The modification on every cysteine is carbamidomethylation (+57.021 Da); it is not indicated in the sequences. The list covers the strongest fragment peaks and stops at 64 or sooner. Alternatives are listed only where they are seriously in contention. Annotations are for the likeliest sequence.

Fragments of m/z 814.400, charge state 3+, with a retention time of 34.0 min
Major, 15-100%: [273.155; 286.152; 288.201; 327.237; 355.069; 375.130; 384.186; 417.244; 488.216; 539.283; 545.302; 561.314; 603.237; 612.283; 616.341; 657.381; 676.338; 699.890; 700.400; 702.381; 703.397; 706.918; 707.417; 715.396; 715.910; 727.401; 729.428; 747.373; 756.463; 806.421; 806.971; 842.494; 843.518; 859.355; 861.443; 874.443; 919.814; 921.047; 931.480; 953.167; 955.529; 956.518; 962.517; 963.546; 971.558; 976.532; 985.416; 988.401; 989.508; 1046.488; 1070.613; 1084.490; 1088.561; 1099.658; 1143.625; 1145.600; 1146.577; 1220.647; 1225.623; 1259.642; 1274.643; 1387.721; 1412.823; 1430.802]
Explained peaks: 273.155 is y4 2+, 288.201 is y2, 375.130 is b3, 384.186 is internal PSAQ, 417.244 is y3, 488.216 is b4, 545.302 is y4, 603.237 is b5, 616.341 is y5, 727.401 is y13 2+, 729.428 is y6, 842.494 is y7, 859.355 is b8, 971.558 is y8, 988.401 is b9, 1070.613 is y9
ID: CVDLDAQGEPSAQVELLAQEIR
Estimated confidence: good
Runners-up: -
Modifications: only the fixed ones
Elemental formula: C102H169N29O38S
Matched intensity: 33%
Bond coverage: 13 of 21
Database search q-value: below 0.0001
Species: Myxococcus xanthus
Precursor neutral mass: 2440.178 Da
Stretches of unproven order: C1-D3, A6-G8, P10-Q13, I21-R22

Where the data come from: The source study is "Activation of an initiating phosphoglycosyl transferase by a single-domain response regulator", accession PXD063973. The sample derives from Myxococcus xanthus DK 1622. The sample: strain: DK1622 background; material: cells. The peptides come from proteins digested with trypsin. How were the spectra acquired? On Orbitrap Exploris 480, using HCD.